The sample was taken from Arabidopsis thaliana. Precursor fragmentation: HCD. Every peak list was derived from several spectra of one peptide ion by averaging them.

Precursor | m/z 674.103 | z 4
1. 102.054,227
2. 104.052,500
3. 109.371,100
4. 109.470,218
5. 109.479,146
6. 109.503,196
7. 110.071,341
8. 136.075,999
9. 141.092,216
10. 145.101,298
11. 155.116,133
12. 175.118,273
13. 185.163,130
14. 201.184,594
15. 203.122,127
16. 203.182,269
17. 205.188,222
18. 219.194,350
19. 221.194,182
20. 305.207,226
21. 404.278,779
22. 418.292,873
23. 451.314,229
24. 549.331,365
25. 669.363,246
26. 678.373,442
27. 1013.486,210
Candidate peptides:
* [+304.2054]-LMEYGN[+0.9840]MLVMEQENVK[+304.2054]R (probable)
Monoisotopic mass: 2692.3848 Da | Taxon: Arabidopsis thaliana | Order not shown by the fragments: Y4-N6, M7-V9, M10-K16
Annotation: 175.118: y1, 669.363: y8++, 418.292: b1, 549.331: b2, 678.373: b3, 1013.486: b6, 102.054: Imm-E, 104.052: Imm-M, 136.075: Imm-Y, 305.207: whole tag